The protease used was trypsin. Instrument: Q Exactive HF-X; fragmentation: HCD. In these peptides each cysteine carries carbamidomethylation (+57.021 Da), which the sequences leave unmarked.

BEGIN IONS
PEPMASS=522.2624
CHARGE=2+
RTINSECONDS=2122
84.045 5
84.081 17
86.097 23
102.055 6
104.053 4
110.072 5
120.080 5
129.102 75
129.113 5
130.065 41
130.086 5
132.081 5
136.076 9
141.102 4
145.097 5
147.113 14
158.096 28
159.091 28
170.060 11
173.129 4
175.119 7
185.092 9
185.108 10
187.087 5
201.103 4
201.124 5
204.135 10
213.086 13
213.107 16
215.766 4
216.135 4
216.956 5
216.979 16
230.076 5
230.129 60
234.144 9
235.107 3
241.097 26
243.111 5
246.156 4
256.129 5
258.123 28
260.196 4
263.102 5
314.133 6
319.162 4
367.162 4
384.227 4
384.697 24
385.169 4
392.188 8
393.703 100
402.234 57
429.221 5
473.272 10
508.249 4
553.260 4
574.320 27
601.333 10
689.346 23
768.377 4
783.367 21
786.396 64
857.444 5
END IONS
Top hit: WAPDTAPASK
Certainty: very strong, 99%
PTMs: none
Elemental formula: C47H70N12O15
Monoisotopic mass: 1042.5084 Da
Precursor mass error: +1.8 ppm
Matched intensity: 63%
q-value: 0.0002
Measured neutral mass: 1042.510 Da
Residues the ladder does not order: P7-A8
Explained peaks:
393.703  y8++
129.102  y1-H2O
786.396  y8
230.129  a2
402.234  y4
159.091  W immonium
258.123  b2
574.320  y6
384.697  y8-H2O++
689.346  y7
84.081  K-NH3 immonium
147.113  y1
213.086  internal PD
473.272  y5
234.144  y2
185.092  internal PD-CO
314.133  internal PDT
130.086  y1-NH3
256.129  internal PAS
429.221  y9++
384.227  y4-H2O
216.135  y2-H2O
385.169  internal APDT
553.260  internal PDTAPA